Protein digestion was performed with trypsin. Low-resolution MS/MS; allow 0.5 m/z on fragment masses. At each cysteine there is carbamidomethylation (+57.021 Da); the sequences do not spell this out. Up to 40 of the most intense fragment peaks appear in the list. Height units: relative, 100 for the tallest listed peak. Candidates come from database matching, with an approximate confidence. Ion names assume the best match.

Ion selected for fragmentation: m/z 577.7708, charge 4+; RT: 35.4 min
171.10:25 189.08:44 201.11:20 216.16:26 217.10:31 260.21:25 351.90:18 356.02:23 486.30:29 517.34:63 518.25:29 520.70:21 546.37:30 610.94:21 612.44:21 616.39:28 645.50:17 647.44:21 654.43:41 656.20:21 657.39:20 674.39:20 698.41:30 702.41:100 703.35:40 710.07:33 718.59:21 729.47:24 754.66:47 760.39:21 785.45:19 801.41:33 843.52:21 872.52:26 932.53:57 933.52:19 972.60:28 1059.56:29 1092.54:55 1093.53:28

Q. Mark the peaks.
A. 260.21 = y2 +LK; 647.44 = y5 +EEE; 760.39 = y6 +L; 932.53 = y8 +GD; 1092.54 = y9 +C; 610.94 = y10++ +K; 654.43 = y11++ +S; 754.66 = y13++ +AE; 698.41 = y18+++; 217.10 = b2 +SE; 702.41 = b6; 351.90 = b6++; 801.41 = b7 +V; 872.52 = b8 +A; 517.34 = b14+++; 645.50 = y11-H2O++; 189.08 = a2; 674.39 = a6; 703.35 = b6 isotope; 933.52 = y8 isotope; 1093.53 = y9 isotope

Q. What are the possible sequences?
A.
#1 SEERAEVAESKCGDLEEELK	99%

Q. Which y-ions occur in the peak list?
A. y2, y5, y6, y8, y9, y10, y11, y13 and y18.

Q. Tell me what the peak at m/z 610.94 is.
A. m/z 610.94 is assigned as y10++, that is, the last 10 residues (KCGDLEEELK), charge 2+.